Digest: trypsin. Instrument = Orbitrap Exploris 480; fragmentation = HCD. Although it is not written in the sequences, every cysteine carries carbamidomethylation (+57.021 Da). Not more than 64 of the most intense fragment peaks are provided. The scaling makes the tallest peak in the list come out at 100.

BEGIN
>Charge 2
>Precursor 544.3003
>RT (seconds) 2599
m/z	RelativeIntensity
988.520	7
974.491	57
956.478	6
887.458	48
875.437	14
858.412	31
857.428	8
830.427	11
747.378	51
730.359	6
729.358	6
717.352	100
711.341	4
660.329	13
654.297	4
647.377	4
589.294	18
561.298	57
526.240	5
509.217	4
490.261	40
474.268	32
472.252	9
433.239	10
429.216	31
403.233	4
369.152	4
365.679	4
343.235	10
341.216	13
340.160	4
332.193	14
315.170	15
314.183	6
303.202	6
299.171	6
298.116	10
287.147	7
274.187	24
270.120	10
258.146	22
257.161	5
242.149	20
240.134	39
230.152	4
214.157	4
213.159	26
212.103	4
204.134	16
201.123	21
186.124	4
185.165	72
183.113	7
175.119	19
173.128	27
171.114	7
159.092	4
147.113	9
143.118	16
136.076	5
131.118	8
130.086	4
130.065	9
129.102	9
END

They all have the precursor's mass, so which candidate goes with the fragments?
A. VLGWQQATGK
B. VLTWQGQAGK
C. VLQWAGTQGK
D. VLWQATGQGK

C, peptide VLQWAGTQGK.

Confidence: 0.99
Peak annotations: 185.17 is a2, 561.30 is y6, 747.38 is y7, 490.26 is y5, 429.22 is y8-H2O++, 858.41 is y8-NH3, 213.16 is b2, 242.15 is internal LQ, 204.13 is y2, 315.17 is y3-NH3, 875.44 is y8, 332.19 is y3, 341.22 is b3, 433.24 is y4, 472.25 is y5-H2O, 147.11 is y1, 129.10 is y1-H2O, 857.43 is y8-H2O, 988.52 is y9, 314.18 is y3-H2O, 130.09 is y1-NH3, 159.09 is immonium W, 365.68 is y7-NH3++, 214.16 is internal LQ-CO, 186.12 is y2-H2O